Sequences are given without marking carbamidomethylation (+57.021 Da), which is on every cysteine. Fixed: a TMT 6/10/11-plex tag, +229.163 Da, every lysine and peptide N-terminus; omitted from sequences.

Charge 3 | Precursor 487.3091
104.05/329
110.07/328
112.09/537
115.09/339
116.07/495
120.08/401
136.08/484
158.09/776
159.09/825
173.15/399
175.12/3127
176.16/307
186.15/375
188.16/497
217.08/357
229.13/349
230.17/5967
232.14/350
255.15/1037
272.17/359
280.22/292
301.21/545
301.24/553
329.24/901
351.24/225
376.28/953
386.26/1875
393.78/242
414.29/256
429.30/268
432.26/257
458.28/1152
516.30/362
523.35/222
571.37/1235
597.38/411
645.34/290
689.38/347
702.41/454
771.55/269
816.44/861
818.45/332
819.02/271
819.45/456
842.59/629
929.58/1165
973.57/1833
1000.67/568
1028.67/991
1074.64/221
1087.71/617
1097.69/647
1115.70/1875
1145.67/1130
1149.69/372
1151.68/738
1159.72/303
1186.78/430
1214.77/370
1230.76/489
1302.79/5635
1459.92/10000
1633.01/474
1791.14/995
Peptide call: ALKAWSVAR
P(correct): 99%
Molecular formula: C62[13C]8H116N16[15N]2O15
Precursor mass error: -1.5 ppm
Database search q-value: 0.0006
Taxon: Bos taurus
Stretches of unproven order: none
Annotation:
104.05/329 "n/a"
110.07/328 "n/a"
112.09/537 "R-NH3 immonium"
115.09/339 "n/a"
116.07/495 "n/a"
120.08/401 "n/a"
136.08/484 "n/a"
158.09/776 "y1-NH3"
159.09/825 "W immonium"
173.15/399 "n/a"
175.12/3127 "y1"
176.16/307 "n/a"
186.15/375 "n/a"
188.16/497 "n/a"
217.08/357 "n/a"
229.13/349 "y2-NH3"
230.17/5967 "cleaved tag"
232.14/350 "n/a"
255.15/1037 "n/a"
272.17/359 "n/a"
280.22/292 "n/a"
301.21/545 "b1"
301.24/553 "n/a"
329.24/901 "n/a"
351.24/225 "n/a"
376.28/953 "n/a"
386.26/1875 "n/a"
393.78/242 "n/a"
414.29/256 "b2"
429.30/268 "n/a"
432.26/257 "y4"
458.28/1152 "n/a"
516.30/362 "n/a"
523.35/222 "n/a"
571.37/1235 "n/a"
597.38/411 "n/a"
645.34/290 "n/a"
689.38/347 "y6"
702.41/454 "n/a"
771.55/269 "b3"
816.44/861 "n/a"
818.45/332 "n/a"
819.02/271 "n/a"
819.45/456 "n/a"
842.59/629 "b4"
929.58/1165 "n/a"
973.57/1833 "n/a"
1000.67/568 "a5"
1028.67/991 "b5"
1074.64/221 "n/a"
1087.71/617 "a6"
1097.69/647 "b6-H2O"
1115.70/1875 "b6"
1145.67/1130 "n/a"
1149.69/372 "n/a"
1151.68/738 "n/a"
1159.72/303 "y8"
1186.78/430 "a7"
1214.77/370 "b7"
1230.76/489 "n/a"
1302.79/5635 "n/a"
1459.92/10000 "precursor"
1633.01/474 "n/a"
1791.14/995 "n/a"

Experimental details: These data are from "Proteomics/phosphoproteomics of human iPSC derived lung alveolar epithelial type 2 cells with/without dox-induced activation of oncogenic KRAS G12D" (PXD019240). The origin of the sample is Homo sapiens. Peptides were produced with trypsin as the protease. Measurements were performed with Q Exactive HF-X as the instrument. Peaks come from MaxQuant's processed lists, in which most multiply charged fragments are given as 1+.